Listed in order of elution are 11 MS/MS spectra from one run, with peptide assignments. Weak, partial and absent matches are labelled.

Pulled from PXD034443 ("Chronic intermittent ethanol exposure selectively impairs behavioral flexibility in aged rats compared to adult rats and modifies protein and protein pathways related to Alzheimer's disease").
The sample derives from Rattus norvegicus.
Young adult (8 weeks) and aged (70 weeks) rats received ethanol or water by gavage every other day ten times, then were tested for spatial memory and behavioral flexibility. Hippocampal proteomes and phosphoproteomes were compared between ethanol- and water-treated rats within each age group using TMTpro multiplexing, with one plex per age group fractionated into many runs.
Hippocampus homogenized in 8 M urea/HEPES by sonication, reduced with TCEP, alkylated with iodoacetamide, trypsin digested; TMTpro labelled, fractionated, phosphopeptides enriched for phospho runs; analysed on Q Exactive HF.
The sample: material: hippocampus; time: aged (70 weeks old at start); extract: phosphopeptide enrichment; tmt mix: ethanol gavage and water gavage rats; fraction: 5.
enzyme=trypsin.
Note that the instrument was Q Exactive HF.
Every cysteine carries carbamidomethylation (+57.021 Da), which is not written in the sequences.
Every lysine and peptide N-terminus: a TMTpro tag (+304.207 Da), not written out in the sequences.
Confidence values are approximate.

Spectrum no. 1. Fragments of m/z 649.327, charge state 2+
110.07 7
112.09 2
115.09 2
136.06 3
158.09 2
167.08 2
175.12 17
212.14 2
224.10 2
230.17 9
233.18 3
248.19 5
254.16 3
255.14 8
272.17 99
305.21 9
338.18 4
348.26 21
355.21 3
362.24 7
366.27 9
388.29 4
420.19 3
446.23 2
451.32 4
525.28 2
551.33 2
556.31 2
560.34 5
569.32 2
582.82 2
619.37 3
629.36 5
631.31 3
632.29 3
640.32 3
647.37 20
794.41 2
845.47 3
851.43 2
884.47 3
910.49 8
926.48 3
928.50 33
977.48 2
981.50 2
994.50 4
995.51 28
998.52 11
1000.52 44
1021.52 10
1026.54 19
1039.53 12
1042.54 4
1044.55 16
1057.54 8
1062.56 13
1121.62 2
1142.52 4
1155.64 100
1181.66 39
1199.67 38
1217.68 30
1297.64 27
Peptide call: GPTSPTT(ph)PR
Probability: 99%
Chemical formula: C46[13C]7H90N13[15N]2O20P | Share of listed intensity explained: 33% | Protein: Neural proliferation differentiation and control protein 1 (Npdc1, F7EWX9) | Order not shown by the fragments: P5-T6
Peak annotations: R-NH3 immonium = 112.09, y1-NH3 = 158.09, y1 = 175.12, y2-H2O = 254.16, y2-NH3 = 255.14, y2 = 272.17, tag ion = 305.21, y3-H3PO4 = 355.21, b1 = 362.24, y7^2 = 420.19, b3 = 560.34, a4 = 619.37, b4-H2O = 629.36, precursor-H2O^2 = 640.32, b4 = 647.37, b6 = 845.47, b7-H3PO4 = 928.50, precursor = 1297.64

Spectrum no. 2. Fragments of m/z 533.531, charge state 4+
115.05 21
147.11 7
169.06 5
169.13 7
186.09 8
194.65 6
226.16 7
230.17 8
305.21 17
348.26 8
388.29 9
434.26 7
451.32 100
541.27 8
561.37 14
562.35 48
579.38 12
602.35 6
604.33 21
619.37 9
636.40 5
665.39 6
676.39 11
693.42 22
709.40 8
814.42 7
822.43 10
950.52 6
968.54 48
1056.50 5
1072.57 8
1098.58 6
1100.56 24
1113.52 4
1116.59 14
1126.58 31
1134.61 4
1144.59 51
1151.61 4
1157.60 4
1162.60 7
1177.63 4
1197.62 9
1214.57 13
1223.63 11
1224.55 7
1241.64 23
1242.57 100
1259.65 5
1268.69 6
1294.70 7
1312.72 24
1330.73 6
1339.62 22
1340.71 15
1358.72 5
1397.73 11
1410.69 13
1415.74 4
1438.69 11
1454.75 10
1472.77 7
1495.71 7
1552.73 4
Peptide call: ETS(ph)PTRGEPVGGQK
Probability: 75%
Lower-ranked matches: ET(ph)SPTRGEPVGGQK (prob. 20%)
The fragments leave the site open.
Peak annotations, assuming the first: internal GG = 115.05, internal GQ = 186.09, y1^2 = 226.16, tag ion = 305.21, b1 = 434.26, y1 = 451.32, internal PTRGE = 541.27, y2-H2O = 561.37, y2-NH3 = 562.35, y2 = 579.38, b3-H3PO4 = 604.33, y3-NH3 = 619.37, y3 = 636.40, y4-NH3 = 676.39, y4 = 693.42, b6 = 1056.50, b7 = 1113.52, b8-H3PO4 = 1144.59, a8 = 1214.57, b8-H2O = 1224.55, b9-H3PO4 = 1241.64, b8 = 1242.57, b9 = 1339.62, b10-H3PO4 = 1340.71, b11-H3PO4 = 1397.73, a10 = 1410.69, b10 = 1438.69, b12-H3PO4 = 1454.75, b11 = 1495.71, b12 = 1552.73

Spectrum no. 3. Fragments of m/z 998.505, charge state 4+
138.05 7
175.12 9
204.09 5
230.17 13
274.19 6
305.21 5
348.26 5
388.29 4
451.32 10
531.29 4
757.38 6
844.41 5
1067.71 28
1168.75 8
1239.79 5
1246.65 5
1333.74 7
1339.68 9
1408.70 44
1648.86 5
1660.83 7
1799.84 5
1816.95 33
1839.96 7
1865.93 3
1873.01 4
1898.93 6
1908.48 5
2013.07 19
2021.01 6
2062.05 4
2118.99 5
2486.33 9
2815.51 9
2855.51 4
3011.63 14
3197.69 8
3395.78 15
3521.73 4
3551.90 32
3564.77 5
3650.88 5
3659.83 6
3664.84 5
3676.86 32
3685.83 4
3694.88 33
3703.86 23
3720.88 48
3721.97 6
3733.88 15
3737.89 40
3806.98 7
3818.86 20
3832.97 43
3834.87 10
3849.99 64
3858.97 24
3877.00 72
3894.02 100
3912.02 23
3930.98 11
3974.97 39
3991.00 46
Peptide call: ESTEVFARDS(ph)PITVSDSSESNEATPSKK
Probability: 55%
Lower-ranked matches: ES(ph)TEVFARDSPITVSDSSESNEATPSKK (prob. 20%); EST(ph)EVFARDSPITVSDSSESNEATPSKK (prob. 10%); anything else (prob. 15%)
The fragments leave the site open.
Protein: NACHT and WD repeat domain containing 2 (Nwd2, A0A0G2JZT1)
Peak annotations, assuming the first: tag ion = 305.21, y1 = 451.32, y4 = 1067.71, y5 = 1168.75, y6 = 1239.79, b9 = 1339.68, b10-H3PO4 = 1408.70, b13-H2O = 1799.84, y12 = 1873.01, b14-H2O = 1898.93, b16-H3PO4 = 2021.01, b16 = 2118.99, precursor = 3991.00

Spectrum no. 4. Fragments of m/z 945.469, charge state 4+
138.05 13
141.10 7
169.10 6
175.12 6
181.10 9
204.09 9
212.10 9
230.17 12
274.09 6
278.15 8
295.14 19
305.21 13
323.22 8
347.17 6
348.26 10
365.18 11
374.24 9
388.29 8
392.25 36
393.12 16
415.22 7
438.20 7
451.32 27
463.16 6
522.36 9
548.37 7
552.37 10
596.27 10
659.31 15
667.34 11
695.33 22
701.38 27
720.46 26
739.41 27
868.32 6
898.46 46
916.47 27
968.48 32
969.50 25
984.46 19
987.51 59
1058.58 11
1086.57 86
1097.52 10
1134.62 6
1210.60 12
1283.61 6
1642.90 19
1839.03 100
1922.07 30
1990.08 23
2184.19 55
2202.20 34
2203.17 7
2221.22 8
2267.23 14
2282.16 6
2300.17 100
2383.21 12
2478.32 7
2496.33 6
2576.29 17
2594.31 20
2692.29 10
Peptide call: SPPDQSAVPNT(ph)PPST(ph)PVKLEGGDGCAK
Probability: 60%
Lower-ranked matches: SPPDQSAVPNT(ph)PPS(ph)TPVKLEGGDGCAK (prob. 20%); SPPDQSAVPNTPPS(ph)T(ph)PVKLEGGDGCAK (prob. 15%)
The fragments leave the site open.
Protein: Isoform 2 of Alpha-adducin (Add1, Q63028-2)
Peak annotations, assuming the first: internal PN = 212.10, tag ion = 305.21, b1 = 392.25, internal PNT(ph) = 393.12, internal PPDQ = 438.20, y1 = 451.32, internal T(ph)PPS = 463.16, y2 = 522.36, internal PPDQSA = 596.27, b4 = 701.38, y4 = 739.41, b6-H2O = 898.46, b6 = 916.47, y7 = 968.48, b7-H2O = 969.50, b7 = 987.51, a8 = 1058.58, b8 = 1086.57, y8 = 1097.52, y9 = 1210.60, y10 = 1642.90, y12 = 1839.03, y13-H3PO4 = 1922.07

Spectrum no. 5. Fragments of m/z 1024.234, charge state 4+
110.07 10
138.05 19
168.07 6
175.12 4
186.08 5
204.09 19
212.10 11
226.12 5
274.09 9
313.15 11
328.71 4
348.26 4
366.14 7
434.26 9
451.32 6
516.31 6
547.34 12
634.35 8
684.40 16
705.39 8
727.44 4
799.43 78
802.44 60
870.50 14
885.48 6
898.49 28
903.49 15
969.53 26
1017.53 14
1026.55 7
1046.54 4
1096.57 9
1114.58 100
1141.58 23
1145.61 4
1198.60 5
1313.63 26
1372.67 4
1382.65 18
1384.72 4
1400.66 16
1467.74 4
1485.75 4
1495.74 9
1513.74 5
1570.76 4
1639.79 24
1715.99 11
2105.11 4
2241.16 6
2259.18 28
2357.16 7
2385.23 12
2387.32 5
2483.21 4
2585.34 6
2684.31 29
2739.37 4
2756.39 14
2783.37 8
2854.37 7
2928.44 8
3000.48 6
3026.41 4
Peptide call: EIHDVAGDGDSLGS(ph)PGPTRS(ph)PSLGNVPNTPASTISAR
Probability: 70%
Lower-ranked matches: EIHDVAGDGDSLGS(ph)PGPTRSPS(ph)LGNVPNTPASTISAR (prob. 15%); EIHDVAGDGDSLGS(ph)PGPT(ph)RSPSLGNVPNTPASTISAR (prob. 10%)
The fragments leave the site open.
Peak annotations, assuming the first: H immonium = 110.07, y1 = 175.12, internal PN = 212.10, internal PNT = 313.15, b1 = 434.26, b2 = 547.34, y6 = 634.35, b3 = 684.40, y7 = 705.39, b4 = 799.43, y8 = 802.44, a5 = 870.50, y9-H2O = 885.48, b5 = 898.49, y9 = 903.49, b6 = 969.53, y10 = 1017.53, b7 = 1026.55, y11-H2O = 1096.57, y11 = 1114.58, b8 = 1141.58, b9 = 1198.60, b10 = 1313.63, a11 = 1372.67, b11-H2O = 1382.65, y14 = 1384.72, b11 = 1400.66, a12 = 1485.75, b12-H2O = 1495.74, b12 = 1513.74, b13 = 1570.76, b14-H3PO4 = 1639.79, y21-H3PO4 = 2105.11, y23-H3PO4 = 2259.18, y23 = 2357.16, y25-H3PO4 = 2483.21

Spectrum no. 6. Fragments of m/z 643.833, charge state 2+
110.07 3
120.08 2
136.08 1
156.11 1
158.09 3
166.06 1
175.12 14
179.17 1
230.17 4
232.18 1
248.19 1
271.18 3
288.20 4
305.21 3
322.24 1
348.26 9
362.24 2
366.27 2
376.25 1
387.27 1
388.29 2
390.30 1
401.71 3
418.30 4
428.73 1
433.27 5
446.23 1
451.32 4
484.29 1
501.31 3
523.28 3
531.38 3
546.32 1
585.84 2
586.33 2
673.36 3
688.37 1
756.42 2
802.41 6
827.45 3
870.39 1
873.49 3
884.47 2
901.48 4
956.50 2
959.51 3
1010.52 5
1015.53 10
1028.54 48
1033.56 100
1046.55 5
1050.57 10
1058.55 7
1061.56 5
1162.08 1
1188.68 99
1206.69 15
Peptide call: GAWS(ph)NVLR
Probability: 90%
Chemical formula: C48[13C]7H89N14[15N]2O17P | Share of listed intensity explained: 13% | Order not shown by the fragments: W3-S4
Peak annotations: y1-NH3 = 158.09, y1 = 175.12, y2-NH3 = 271.18, y2 = 288.20, tag ion = 305.21, b1 = 362.24, y3 = 387.27, b2 = 433.27, y4-NH3 = 484.29, y4 = 501.31, b4-H3PO4 = 688.37, y6-H3PO4 = 756.42, b5-H3PO4 = 802.41, y7-H3PO4 = 827.45, b6-H3PO4 = 901.48

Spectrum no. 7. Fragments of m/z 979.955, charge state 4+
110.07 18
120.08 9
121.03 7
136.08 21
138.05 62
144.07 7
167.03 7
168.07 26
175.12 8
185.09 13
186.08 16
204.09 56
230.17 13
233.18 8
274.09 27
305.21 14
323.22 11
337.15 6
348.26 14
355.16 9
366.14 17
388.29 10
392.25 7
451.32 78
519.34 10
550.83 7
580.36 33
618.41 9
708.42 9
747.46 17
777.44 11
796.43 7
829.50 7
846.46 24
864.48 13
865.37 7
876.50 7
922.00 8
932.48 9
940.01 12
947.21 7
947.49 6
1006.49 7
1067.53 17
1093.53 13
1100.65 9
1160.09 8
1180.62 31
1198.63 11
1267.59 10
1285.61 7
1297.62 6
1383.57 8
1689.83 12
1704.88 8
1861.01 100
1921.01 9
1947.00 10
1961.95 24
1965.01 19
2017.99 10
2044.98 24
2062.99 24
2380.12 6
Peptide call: RWS(ph)LASLPSSGYGTNTPSSTVSSSCSS(ph)QEK
Probability: 65%
Lower-ranked matches: RWS(ph)LASLPSSGYGTNTPSSTVSSSCS(ph)SQEK (prob. 10%); RWSLAS(ph)LPSSGYGTNTPSSTVSSSCSS(ph)QEK (prob. 10%); anything else (prob. 15%)
The fragments leave the site open.
Peak annotations, assuming the first: Y immonium = 136.08, tag ion = 305.21, y1 = 451.32, b7-H3PO4^2 = 550.83, y2 = 580.36, y3 = 708.42, y4-H3PO4 = 777.44, b12-H3PO4^2 = 796.43, b4-H3PO4 = 829.50, y5-H3PO4 = 864.48, b15-H3PO4^2 = 932.48, b6-H2O = 1067.53, b7-H3PO4 = 1100.65, b7-H2O = 1180.62, b7 = 1198.63, y9-H3PO4 = 1285.61, y9 = 1383.57, b12 = 1689.83, b15 = 1961.95, b16-H3PO4 = 1965.01, b16-H2O = 2044.98, b16 = 2062.99

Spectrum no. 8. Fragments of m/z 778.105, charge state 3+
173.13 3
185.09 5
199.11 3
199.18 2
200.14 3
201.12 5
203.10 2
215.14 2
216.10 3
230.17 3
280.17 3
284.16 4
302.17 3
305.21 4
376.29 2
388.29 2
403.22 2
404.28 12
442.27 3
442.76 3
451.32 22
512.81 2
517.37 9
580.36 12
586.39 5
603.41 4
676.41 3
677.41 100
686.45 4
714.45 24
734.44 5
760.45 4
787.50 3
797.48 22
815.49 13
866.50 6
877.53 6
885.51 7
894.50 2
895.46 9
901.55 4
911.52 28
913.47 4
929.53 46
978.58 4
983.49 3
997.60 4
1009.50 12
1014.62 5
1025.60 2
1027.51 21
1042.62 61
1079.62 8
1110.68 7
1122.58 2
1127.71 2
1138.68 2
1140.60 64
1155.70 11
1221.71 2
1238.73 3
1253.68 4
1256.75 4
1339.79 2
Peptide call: VIS(ph)QTNLITTVTPEK
Probability: 99%
Chemical formula: C88[13C]14H177N20[15N]4O34P | Share of listed intensity explained: 78% | Order not shown by the fragments: S3-T5, V11-T12
Peak annotations: internal TV-CO = 173.13, internal TT-H2O = 185.09, internal TP = 199.11, internal TV = 201.12, internal TT = 203.10, internal IT = 215.14, internal TN = 216.10, internal TTV-H2O = 284.16, internal TTV = 302.17, tag ion = 305.21, a1 = 376.29, internal TTVT = 403.22, b1 = 404.28, internal TNLI = 442.27, y1 = 451.32, b2 = 517.37, y2 = 580.36, b3-H3PO4 = 586.39, y3 = 677.41, b4-H3PO4 = 714.45, y4-H2O = 760.45, b5-H3PO4 = 815.49, y5 = 877.53, b5-H2O = 895.46, b5 = 913.47, b6-H3PO4 = 929.53, y6 = 978.58, b6-H2O = 1009.50, b6 = 1027.51, b7-H3PO4 = 1042.62, y7 = 1079.62, b7-H2O = 1122.58, b7 = 1140.60, b8-H3PO4 = 1155.70, b8 = 1253.68, b9-H3PO4 = 1256.75

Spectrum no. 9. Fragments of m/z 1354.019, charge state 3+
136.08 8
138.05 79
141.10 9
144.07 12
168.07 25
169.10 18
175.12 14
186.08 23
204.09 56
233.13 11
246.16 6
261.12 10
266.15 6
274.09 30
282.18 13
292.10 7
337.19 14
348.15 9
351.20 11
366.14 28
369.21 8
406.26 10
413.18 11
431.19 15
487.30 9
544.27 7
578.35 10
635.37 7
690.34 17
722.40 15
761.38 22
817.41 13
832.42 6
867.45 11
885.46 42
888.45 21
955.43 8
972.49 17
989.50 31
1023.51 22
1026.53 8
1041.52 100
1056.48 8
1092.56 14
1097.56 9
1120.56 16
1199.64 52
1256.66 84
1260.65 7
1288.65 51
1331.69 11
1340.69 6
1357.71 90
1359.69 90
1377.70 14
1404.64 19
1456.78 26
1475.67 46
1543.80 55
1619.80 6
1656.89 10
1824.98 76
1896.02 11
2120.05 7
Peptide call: TTAGSYSS(ph)PPAAPYSTLQAPALSVTGPITANSEQIAR
Probability: 98%
Chemical formula: C168[13C]7H281N44[15N]2O62P | Share of listed intensity explained: 61% | Order not shown by the fragments: T2-A3, S8-A11, P13-Q18, P20-A21, P27-I28, N31-E33, Q34-I35
Peak annotations: Y immonium = 136.08, internal PA-CO = 141.10, internal PA = 169.10, y1 = 175.12, internal PY-CO = 233.13, y2 = 246.16, internal PY = 261.12, internal PPA = 266.15, internal PAL = 282.18, internal PPAA = 337.19, internal PYS = 348.15, internal PALS = 369.21, b1 = 406.26, y4 = 487.30, b3 = 578.35, b4 = 635.37, internal PYSTLQ = 690.34, b5 = 722.40, y7 = 817.41, b6-H2O = 867.45, b6 = 885.46, y8 = 888.45, b7 = 972.49, y9 = 989.50, b8-H3PO4 = 1041.52, y11 = 1199.64, y12 = 1256.66, y13-NH3 = 1340.69, y13 = 1357.71, b12-H3PO4 = 1377.70, b11 = 1404.64, y14 = 1456.78, b12 = 1475.67, y15 = 1543.80, y16 = 1656.89, y18 = 1824.98, y19 = 1896.02

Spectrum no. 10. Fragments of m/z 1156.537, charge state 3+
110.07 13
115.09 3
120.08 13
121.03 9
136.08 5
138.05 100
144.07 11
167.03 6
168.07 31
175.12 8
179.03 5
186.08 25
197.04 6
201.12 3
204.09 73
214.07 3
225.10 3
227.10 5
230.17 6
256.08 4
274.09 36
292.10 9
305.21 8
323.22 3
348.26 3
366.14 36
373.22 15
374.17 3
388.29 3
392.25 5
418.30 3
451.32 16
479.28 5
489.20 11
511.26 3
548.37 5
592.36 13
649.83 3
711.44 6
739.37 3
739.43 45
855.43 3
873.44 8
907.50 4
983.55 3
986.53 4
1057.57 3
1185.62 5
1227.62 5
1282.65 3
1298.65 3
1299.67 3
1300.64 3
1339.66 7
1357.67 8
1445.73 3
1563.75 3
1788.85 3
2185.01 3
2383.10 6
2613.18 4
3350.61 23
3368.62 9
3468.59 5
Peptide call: SSLFPFEDAFLDDSHGDQALSSGLSS(ph)PTR
Probability: 65%
Lower-ranked matches: SSLFPFEDAFLDDSHGDQALSS(ph)GLSSPTR (prob. 10%); SSLFPFEDAFLDDSHGDQALS(ph)SGLSSPTR (prob. 10%); SSLFPFEDAFLDDSHGDQALSSGLS(ph)SPTR (prob. 10%)
The fragments leave the site open.
Protein: Cytoplasmic polyadenylation element binding protein 3 (Cpeb3, D4AD99)
Peak annotations, assuming the first: H immonium = 110.07, F immonium = 120.08, y1 = 175.12, tag ion = 305.21, y3 = 373.22, internal PFE = 374.17, b1 = 392.25, b2 = 479.28, internal PFED = 489.20, b3 = 592.36, a4 = 711.44, b4 = 739.43, y9-H3PO4 = 873.44, b6 = 983.55, y10-H3PO4 = 986.53, y11-H3PO4 = 1057.57, y12-H3PO4 = 1185.62, b8 = 1227.62, b9 = 1298.65, y13-H3PO4 = 1300.64, y14-H3PO4 = 1357.67, b10 = 1445.73, b13 = 1788.85, b17 = 2185.01

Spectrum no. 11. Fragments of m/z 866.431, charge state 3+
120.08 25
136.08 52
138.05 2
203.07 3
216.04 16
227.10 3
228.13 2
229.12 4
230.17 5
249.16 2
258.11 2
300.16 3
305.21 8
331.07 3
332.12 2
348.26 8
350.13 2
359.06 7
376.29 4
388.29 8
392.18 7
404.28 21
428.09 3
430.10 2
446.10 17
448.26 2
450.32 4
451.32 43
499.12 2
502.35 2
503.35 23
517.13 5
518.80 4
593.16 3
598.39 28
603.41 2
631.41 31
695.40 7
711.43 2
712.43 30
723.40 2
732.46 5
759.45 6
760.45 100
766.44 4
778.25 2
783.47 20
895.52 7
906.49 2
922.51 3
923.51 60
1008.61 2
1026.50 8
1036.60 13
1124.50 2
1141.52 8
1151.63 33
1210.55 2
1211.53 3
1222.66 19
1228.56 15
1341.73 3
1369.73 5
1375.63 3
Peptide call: VVQEYIDAFSDY(ph)ANFK
Probability: 99%
Chemical formula: C105[13C]14H176N21[15N]4O37P | Share of listed intensity explained: 92% | Protein: Receptor-type tyrosine-protein phosphatase alpha (Ptpra, Q03348) | Order not shown by the fragments: none
Peak annotations: F immonium = 120.08, Y immonium = 136.08, internal SD = 203.07, Y(ph) immonium = 216.04, internal VQ = 228.13, internal ID = 229.12, internal QE = 258.11, internal IDA = 300.16, tag ion = 305.21, internal DY(ph)-CO = 331.07, internal FSD-H2O = 332.12, internal FSD = 350.13, internal DY(ph) = 359.06, a1 = 376.29, internal YID = 392.18, b1 = 404.28, internal SDY(ph)-H2O = 428.09, internal DY(ph)A = 430.10, internal SDY(ph) = 446.10, y1 = 451.32, b2 = 503.35, internal SDY(ph)A = 517.13, internal FSDY(ph) = 593.16, y2 = 598.39, a3 = 603.41, b3 = 631.41, y3-NH3 = 695.40, y3 = 712.43, a4 = 732.46, b4 = 760.45, y4-NH3 = 766.44, y4 = 783.47, a5 = 895.52, b5-NH3 = 906.49, b5 = 923.51, a6 = 1008.61, y5 = 1026.50, b6 = 1036.60, y6-NH3 = 1124.50, y6 = 1141.52, b7 = 1151.63, y7-H2O = 1210.55, y7-NH3 = 1211.53, b8 = 1222.66, y7 = 1228.56, a9 = 1341.73, b9 = 1369.73, y8 = 1375.63